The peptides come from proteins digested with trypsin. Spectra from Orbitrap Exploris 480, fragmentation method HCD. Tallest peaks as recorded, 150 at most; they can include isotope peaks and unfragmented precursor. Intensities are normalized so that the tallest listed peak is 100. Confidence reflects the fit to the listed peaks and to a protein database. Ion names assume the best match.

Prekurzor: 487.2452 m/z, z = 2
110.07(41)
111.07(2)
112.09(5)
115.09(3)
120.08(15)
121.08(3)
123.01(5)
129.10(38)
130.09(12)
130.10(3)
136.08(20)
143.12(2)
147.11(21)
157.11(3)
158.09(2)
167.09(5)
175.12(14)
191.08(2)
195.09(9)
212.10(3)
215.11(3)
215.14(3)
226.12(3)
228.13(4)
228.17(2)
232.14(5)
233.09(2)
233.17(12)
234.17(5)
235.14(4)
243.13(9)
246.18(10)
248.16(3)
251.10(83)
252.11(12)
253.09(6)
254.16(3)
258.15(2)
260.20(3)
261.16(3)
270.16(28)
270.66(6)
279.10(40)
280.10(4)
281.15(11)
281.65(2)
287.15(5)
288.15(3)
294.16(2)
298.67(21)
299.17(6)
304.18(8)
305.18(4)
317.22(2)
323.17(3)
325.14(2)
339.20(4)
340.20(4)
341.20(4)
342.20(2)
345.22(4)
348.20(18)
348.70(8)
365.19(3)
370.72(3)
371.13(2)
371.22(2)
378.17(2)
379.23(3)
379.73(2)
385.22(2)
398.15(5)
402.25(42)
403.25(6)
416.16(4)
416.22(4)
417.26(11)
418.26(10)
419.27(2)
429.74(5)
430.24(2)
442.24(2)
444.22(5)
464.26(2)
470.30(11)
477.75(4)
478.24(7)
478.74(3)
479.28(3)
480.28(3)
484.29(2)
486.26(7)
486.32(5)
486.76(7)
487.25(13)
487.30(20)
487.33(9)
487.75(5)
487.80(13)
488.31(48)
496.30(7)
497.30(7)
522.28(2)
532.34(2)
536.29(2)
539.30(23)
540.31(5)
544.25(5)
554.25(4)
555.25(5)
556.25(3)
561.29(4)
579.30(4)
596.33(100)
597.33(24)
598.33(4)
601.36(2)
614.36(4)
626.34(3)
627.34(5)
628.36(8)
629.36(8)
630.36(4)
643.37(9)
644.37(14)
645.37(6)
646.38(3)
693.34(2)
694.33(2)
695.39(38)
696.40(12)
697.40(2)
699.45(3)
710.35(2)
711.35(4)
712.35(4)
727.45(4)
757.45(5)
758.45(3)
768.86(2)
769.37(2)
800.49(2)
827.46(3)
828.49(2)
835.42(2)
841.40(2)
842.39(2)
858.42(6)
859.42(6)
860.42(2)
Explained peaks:
175.12	y1 +R
232.14	y2 +G
345.22	y3 +I
402.25	y4 +G
539.30	y5 +H
270.16	y5++
596.33	y6 +G
298.67	y6++
695.39	y7 +V
348.20	y7++
429.74	y8++ +Y
279.10	b2 +DY
378.17	b3 +V
157.11	y1-H2O
158.09	y1-NH3
215.11	y2-NH3
385.22	y4-NH3
522.28	y5-NH3
579.30	y6-NH3
251.10	a2
478.24	precursor-H2O++
487.25	precursor++
167.09	int GH-CO
195.09	int GH
228.13	int GIG
252.11	int GHG
294.16	int VGH
365.19	int GHGI
110.07	Imm-H
112.09	Imm-R-NH3
136.08	Imm-Y
111.07	Imm-H iso1
270.66	y5++ iso1
280.10	b2 iso1
299.17	y6++ iso1
348.70	y7++ iso1
403.25	y4 iso1
430.24	y8++ iso1
478.74	precursor-H2O++ iso1
487.75	precursor++ iso1
540.31	y5 iso1
597.33	y6 iso1
598.33	y6 iso2
696.40	y7 iso1
697.40	y7 iso2
Putative peptide: DYVGHGIGR
How sure: very strong
Calculated mass: 972.4777 Da
Precursor error: -1.9 ppm
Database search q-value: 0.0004
Source protein: Methionine aminopeptidase (map, A0A857DEH7)
Position in protein: 164-172
Precursor neutral mass: 972.476 Da